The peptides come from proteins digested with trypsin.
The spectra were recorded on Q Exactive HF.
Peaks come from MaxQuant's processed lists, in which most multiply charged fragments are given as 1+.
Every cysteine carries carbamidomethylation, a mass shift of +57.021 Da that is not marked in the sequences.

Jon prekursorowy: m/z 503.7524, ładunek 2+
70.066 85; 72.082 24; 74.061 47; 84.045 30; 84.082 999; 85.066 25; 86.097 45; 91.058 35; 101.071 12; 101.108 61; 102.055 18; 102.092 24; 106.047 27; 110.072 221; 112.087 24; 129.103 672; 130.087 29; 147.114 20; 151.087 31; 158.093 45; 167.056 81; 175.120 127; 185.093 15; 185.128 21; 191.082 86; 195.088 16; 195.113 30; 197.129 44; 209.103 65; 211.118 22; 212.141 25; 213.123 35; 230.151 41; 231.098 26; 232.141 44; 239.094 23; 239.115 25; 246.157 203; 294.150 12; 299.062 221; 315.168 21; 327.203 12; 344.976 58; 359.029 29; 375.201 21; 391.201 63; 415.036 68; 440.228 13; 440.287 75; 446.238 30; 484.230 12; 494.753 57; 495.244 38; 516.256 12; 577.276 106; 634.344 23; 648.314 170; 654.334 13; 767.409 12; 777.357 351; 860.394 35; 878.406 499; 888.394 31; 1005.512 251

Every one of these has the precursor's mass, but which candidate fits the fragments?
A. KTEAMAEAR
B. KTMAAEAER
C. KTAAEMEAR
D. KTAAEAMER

Option A. Count the b and y ions that match: 9 for A, 5 for B, 6 for C and 4 for D.

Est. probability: 99%
Identified fragments: 74.061 = imm. T, 84.045 = imm. E-H2O, 84.082 = imm. K-NH3, 101.108 = a1, 102.055 = imm. E, 112.087 = imm. R-NH3, 158.093 = y1-NH3, 175.120 = y1, 212.141 = b2-H2O, 213.123 = b2-NH3, 230.151 = b2, 246.157 = y2, 375.201 = y3, 446.238 = y4, 494.753 = precursor-H2O 2+, 495.244 = precursor-NH3 2+, 577.276 = y5, 648.314 = y6, 777.357 = y7, 860.394 = y8-H2O, 878.406 = y8